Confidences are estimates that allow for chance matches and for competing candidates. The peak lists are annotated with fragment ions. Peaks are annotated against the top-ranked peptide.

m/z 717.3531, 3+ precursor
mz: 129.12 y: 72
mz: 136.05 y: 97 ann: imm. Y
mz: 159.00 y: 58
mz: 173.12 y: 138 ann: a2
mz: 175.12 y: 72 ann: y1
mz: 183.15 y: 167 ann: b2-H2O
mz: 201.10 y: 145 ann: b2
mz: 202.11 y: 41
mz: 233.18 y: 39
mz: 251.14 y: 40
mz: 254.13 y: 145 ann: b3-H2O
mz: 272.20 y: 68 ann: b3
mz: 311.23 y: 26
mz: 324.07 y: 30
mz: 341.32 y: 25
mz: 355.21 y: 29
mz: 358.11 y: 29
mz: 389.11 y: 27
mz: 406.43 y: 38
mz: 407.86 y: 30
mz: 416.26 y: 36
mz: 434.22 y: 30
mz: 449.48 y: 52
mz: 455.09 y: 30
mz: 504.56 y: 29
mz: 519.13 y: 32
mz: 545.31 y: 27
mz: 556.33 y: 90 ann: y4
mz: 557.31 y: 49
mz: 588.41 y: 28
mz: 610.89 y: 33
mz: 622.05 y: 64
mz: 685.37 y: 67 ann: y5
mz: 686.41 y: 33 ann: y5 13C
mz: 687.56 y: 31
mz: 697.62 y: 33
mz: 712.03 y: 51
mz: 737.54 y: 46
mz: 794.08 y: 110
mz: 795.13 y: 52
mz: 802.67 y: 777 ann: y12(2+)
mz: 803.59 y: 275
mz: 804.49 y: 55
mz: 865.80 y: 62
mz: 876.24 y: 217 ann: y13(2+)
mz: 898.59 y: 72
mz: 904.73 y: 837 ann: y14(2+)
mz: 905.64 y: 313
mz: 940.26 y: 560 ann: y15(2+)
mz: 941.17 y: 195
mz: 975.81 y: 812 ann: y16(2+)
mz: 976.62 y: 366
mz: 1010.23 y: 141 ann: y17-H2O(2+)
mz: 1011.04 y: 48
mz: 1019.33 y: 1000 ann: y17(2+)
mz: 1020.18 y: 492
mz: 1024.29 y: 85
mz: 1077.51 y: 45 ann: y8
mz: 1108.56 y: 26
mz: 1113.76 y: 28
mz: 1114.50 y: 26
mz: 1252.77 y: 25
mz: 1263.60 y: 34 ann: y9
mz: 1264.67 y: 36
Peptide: ISAAGFPSRWTYQEFFSR (prob. 0.99)
Mods: none
Molecular formula: C101H140N26O27
Error: -0.3 ppm
Intensity explained: 62%
Backbone bonds with an ion: 11 of 17
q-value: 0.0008
From protein: Unconventional myosin-Va (MYO5A, Q9Y4I1)
Residues: 692-709
Taxon: Homo sapiens
Measured neutral mass: 2149.037 Da

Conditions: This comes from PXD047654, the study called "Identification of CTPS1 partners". The sample analysed here came from Homo sapiens. The study asks which proteins associate with the CTP synthetase CTPS1. GFP-tagged CTPS1 or GFP alone was stably expressed in CTPS1-knockout HEK293T cells and pulled down with anti-GFP beads for interactor identification by LC-MS/MS, with four independent samples per bait. Sample details: strain: HEK293T; material: cells; extract: GFP-Trap immunoprecipitate, on-bead tryptic digest. Proteolysis: trypsin. The peptide ions were fragmented by HCD; the mass spectrometer was Orbitrap Fusion. Fragment m/z values are accurate only to about 0.5.